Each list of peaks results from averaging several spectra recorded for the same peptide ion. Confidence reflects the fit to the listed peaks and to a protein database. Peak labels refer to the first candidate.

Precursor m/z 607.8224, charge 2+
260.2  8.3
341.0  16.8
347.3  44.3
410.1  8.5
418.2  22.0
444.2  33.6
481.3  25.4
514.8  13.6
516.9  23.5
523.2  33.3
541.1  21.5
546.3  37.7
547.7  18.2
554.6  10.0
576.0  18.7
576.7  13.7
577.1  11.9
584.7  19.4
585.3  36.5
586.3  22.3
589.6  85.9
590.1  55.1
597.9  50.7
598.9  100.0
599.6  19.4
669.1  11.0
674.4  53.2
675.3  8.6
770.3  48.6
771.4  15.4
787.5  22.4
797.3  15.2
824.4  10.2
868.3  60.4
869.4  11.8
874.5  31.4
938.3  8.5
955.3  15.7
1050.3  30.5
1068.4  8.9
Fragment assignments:
  260.2 y(2)
  341.0 b(4)
  347.3 y(3)
  410.1 b(5)-18
  418.2 y(4)
  481.3 y(9)^2
  516.9 y(10)^2
  523.2 b(6)-18
  541.1 b(6)
  546.3 y(5)
  598.9 precursor-18^2
  599.6 precursor-17^2
  669.1 b(7)
  674.4 y(6)
  675.3 y(6) M+1
  787.5 y(7)
  797.3 b(8)
  868.3 b(9)
  869.4 b(9) M+1
  874.5 y(8)
  938.3 b(10)-17
  955.3 b(10)
  1068.4 b(11)
Candidate peptides: {"Q(pyro)AASSLQQASLK": 0.99}
Formula: C51H87N15O19 | Species: Rattus norvegicus | Order taken from the database: Q1-A2

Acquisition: The sample under study is from Rattus norvegicus. The fragmentation method was CID. Expect fragment mass errors of up to 0.5 m/z.